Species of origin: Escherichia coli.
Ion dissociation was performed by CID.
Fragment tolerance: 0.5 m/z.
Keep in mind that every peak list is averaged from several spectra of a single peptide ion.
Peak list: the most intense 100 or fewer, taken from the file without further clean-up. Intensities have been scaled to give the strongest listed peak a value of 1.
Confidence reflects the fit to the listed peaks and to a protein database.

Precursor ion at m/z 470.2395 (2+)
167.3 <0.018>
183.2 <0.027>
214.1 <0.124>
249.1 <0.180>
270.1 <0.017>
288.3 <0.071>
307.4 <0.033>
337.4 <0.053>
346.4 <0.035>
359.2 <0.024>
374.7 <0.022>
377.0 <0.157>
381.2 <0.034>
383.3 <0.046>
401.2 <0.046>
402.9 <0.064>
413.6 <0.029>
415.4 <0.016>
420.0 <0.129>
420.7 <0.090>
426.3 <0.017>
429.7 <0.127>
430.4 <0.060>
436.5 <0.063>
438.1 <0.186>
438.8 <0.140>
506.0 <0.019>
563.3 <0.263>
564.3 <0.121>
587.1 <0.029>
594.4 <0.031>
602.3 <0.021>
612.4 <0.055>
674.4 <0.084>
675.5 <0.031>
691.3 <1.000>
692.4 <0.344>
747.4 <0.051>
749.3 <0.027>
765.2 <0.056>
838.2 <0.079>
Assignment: TM[Oxidation]QQFLR
Confidence in the match: very high
Molecular formula: C40H66N12O12S | Calculated mass: 938.4644 Da | Bonds covered: 5 of 6 | Residues whose order the peaks leave open: Q4-F5
Marked peaks: 249.1 b2+, 270.1 y2-H2O+, 288.3 y2+, 359.2 b3-H2O+, 377.0 b3+, 420.0 y6++, 563.3 y4+, 564.3 y4+ isotope, 674.4 y5-NH3+, 675.5 y5-NH3+ isotope, 691.3 y5+, 692.4 y5+ isotope, 747.4 b6-H2O+, 765.2 b6+, 838.2 y6+